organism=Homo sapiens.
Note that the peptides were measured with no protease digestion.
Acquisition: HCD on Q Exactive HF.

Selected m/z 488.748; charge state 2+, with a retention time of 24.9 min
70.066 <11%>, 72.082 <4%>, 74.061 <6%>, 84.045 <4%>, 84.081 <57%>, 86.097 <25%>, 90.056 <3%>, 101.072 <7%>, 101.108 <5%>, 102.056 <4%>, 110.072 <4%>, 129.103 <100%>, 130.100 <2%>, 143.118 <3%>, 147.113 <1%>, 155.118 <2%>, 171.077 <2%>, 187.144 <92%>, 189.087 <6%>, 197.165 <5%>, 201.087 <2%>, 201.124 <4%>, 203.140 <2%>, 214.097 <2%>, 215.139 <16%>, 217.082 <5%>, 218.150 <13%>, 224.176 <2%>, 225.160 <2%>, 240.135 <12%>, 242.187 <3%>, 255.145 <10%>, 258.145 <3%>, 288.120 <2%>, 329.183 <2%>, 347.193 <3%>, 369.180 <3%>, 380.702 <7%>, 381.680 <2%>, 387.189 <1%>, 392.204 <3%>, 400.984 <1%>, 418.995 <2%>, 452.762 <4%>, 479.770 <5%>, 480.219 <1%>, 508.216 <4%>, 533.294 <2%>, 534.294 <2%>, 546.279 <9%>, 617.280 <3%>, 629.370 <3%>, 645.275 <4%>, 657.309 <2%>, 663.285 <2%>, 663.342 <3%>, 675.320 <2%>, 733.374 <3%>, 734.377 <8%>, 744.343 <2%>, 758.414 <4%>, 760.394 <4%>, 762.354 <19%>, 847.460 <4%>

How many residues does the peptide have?
Length: 9 residues.

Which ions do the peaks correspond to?
255.145  y2 +HV
392.204  y3 +H
546.279  y5 +GP
675.320  y6 +E
762.354  y7 +S
381.680  y7++
215.139  b2 +TL
657.309  y6-H2O
744.343  y7-H2O
74.061  a1
187.144  a2
387.189  int(LSEG)
70.066  immonium P
72.082  immonium V
84.045  immonium E-H2O
86.097  immonium L/I
102.056  immonium E
110.072  immonium H

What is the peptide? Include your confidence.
{"TLSEGPHHV": "very strong"}

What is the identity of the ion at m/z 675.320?
Ion: y6. m/z: 675.320. Corresponds to the last 6 residues (EGPHHV), charge 1+.

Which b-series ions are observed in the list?
b2.

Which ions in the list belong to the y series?
y2, y3, y5, y6 and y7.

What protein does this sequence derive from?
Dynamin-like GTPase OPA1, mitochondrial (OPA1, O60313), residues 330 to 338.